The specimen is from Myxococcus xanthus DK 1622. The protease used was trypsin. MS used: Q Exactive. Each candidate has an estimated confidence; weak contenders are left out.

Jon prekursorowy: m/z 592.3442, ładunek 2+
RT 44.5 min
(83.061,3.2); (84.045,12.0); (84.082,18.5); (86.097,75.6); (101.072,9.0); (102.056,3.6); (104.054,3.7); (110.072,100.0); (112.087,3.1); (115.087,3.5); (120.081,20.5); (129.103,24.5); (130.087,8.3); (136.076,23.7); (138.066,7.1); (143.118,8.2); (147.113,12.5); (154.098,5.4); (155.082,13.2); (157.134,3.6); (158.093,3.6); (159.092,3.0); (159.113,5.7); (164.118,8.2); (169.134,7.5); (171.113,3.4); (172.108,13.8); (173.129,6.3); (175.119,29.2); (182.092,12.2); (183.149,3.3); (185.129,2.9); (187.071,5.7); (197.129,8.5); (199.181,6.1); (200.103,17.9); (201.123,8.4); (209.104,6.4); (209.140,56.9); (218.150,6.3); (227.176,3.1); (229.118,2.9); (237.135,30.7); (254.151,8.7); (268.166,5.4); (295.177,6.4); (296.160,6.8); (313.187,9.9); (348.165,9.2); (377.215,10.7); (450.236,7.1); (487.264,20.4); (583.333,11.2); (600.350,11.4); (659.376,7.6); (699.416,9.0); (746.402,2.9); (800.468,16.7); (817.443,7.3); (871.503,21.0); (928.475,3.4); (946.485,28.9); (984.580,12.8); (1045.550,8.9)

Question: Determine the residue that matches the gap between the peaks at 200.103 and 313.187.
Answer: The step is 113.084; leucine or isoleucine (L/I) has residue mass 113.084 and matches it.

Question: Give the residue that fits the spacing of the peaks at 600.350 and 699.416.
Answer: The separation is 99.066, consistent with valine (V) at residue mass 99.068.

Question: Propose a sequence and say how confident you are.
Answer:
1. QALATVIPSGAR 0.99

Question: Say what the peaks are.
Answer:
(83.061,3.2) ?; (84.045,12.0) immonium Q-NH3; (84.082,18.5) ?; (86.097,75.6) immonium L/I; (101.072,9.0) a1; (102.056,3.6) ?; (104.054,3.7) ?; (110.072,100.0) ?; (112.087,3.1) immonium R-NH3; (115.087,3.5) ?; (120.081,20.5) ?; (129.103,24.5) ?; (130.087,8.3) ?; (136.076,23.7) ?; (138.066,7.1) ?; (143.118,8.2) ?; (147.113,12.5) ?; (154.098,5.4) ?; (155.082,13.2) ?; (157.134,3.6) ?; (158.093,3.6) y1-NH3; (159.092,3.0) ?; (159.113,5.7) ?; (164.118,8.2) ?; (169.134,7.5) ?; (171.113,3.4) ?; (172.108,13.8) a2; (173.129,6.3) ?; (175.119,29.2) y1; (182.092,12.2) b2-H2O; (183.149,3.3) ?; (185.129,2.9) ?; (187.071,5.7) ?; (197.129,8.5) ?; (199.181,6.1) ?; (200.103,17.9) b2; (201.123,8.4) ?; (209.104,6.4) ?; (209.140,56.9) ?; (218.150,6.3) ?; (227.176,3.1) ?; (229.118,2.9) ?; (237.135,30.7) ?; (254.151,8.7) ?; (268.166,5.4) ?; (295.177,6.4) b3-H2O; (296.160,6.8) b3-NH3; (313.187,9.9) b3; (348.165,9.2) ?; (377.215,10.7) ?; (450.236,7.1) ?; (487.264,20.4) y5; (583.333,11.2) precursor-H2O^2+; (600.350,11.4) y6; (659.376,7.6) ?; (699.416,9.0) y7; (746.402,2.9) ?; (800.468,16.7) y8; (817.443,7.3) ?; (871.503,21.0) y9; (928.475,3.4) ?; (946.485,28.9) ?; (984.580,12.8) y10; (1045.550,8.9) ?